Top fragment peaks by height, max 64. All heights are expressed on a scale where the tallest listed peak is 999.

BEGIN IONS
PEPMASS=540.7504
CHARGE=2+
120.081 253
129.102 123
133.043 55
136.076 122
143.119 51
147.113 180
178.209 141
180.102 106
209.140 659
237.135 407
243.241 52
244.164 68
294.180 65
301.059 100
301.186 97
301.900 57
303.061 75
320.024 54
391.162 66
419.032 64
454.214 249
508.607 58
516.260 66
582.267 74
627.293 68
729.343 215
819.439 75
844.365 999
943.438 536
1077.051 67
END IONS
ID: HVDFQC[Carbamidomethyl]FK (99%)
Formula: C49H69N13O13S
Share of listed intensity explained: 76%
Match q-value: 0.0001
Measured neutral mass: 1079.486 Da
Order not shown by the fragments: none
Assignments: imm(F) (120.081) | y1-H2O (129.102) | imm(C(cam)) (133.043) | y1 (147.113) | a2 (209.140) | b2 (237.135) | y2 (294.180) | int(DFQ) (391.162) | y3 (454.214) | y4 (582.267) | b5 (627.293) | y5 (729.343) | y6 (844.365) | y7 (943.438)

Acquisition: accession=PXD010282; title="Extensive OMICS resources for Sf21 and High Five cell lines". The study covers Spodoptera frugiperda and Trichoplusia ni. Digest: trypsin. The software merged each recognised isotope cluster into one peak at charge 1.